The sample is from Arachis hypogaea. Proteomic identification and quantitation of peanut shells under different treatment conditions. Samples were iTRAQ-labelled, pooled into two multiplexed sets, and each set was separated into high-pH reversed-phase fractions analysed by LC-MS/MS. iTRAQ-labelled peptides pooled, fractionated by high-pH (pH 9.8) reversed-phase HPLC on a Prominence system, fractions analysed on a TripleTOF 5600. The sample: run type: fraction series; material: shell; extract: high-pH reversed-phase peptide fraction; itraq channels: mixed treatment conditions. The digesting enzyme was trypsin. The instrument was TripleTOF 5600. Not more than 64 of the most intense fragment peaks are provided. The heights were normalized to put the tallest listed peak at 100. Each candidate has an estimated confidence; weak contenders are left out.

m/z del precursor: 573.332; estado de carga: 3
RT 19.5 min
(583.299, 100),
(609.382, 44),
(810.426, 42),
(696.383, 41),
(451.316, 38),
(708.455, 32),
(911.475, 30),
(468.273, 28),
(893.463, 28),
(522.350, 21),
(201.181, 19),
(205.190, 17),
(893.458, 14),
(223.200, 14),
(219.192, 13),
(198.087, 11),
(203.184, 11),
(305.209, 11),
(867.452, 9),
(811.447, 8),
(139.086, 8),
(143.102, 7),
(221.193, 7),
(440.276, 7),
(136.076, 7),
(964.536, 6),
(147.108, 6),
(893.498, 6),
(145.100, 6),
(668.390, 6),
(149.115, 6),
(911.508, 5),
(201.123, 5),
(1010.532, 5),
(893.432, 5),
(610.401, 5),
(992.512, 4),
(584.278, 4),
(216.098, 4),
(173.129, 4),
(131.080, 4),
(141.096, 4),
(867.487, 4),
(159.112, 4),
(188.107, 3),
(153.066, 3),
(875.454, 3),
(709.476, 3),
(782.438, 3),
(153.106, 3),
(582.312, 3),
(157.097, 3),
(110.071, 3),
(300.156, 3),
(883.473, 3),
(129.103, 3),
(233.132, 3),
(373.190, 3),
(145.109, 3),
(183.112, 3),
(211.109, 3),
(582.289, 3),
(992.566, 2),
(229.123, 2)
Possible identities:
1) (+304.21)-YDLNTVVSAK(+304.21)	99%
Molecular formula: C63[13C]14H128N18[15N]2O23; Calculated mass: 1716.9872 Da; Backbone bonds with an ion: 9 of 9; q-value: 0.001; Precursor neutral mass: 1716.974 Da; Order taken from the database: none
Ions assigned: immonium Y 136.076, internal TV-28 173.129, internal TV-18 183.112, internal NT-18 198.087, internal TV 201.123, internal NT 216.098, whole tag 305.209, a_1 440.276, y_1 451.316, b_1 468.273, y_2 522.350, b_2 583.299, y_3 609.382, a_3 668.390, b_3 696.383, y_4 708.455, b_4 810.426, a_5 883.473, b_5-18 893.463, b_5 911.475, b_6 1010.532